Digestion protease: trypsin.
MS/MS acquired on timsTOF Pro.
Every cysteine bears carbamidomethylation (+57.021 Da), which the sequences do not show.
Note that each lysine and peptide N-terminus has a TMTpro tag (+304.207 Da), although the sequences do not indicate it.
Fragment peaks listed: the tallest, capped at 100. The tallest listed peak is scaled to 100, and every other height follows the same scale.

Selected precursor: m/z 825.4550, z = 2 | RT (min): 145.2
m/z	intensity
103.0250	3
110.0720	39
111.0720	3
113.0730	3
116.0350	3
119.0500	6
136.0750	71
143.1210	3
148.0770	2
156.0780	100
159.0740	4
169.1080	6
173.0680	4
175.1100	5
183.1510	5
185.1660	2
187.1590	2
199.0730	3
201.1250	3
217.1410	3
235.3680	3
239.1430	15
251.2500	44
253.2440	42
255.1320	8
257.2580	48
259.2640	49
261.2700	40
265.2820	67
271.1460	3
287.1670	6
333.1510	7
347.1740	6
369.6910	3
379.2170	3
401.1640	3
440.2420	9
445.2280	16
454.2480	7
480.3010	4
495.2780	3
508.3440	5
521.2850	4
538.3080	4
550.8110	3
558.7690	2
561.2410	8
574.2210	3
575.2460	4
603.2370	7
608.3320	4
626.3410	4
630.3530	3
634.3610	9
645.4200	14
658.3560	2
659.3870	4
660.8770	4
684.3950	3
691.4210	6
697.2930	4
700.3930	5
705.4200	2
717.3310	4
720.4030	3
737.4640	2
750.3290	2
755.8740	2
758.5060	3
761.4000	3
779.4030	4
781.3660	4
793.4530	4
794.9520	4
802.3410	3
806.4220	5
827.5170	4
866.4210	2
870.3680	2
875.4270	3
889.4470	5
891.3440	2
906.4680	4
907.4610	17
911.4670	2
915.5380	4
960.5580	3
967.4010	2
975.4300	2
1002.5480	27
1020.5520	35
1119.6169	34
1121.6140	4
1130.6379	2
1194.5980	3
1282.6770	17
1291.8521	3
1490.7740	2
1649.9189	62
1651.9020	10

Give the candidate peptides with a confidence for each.
TDIGDTIVYLVH, near certain, 99%

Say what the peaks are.
y1 = 156.0780 | Y immonium = 136.0750 | H immonium = 110.0720 | b7 = 1020.5520 | b8 = 1119.6169 | b7-H2O = 1002.5480 | b9 = 1282.6770 | b6 = 907.4610 | b3 = 634.3610 | b5 = 806.4220 | b6-H2O = 889.4470 | b2 = 521.2850 | y5 = 630.3530 | internal DIGD = 401.1640

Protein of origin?
Leucine--tRNA ligase, cytoplasmic (Lars1, A0A9J7JD54), residues 1167 to 1178 (other genes whose proteins hold it: 2).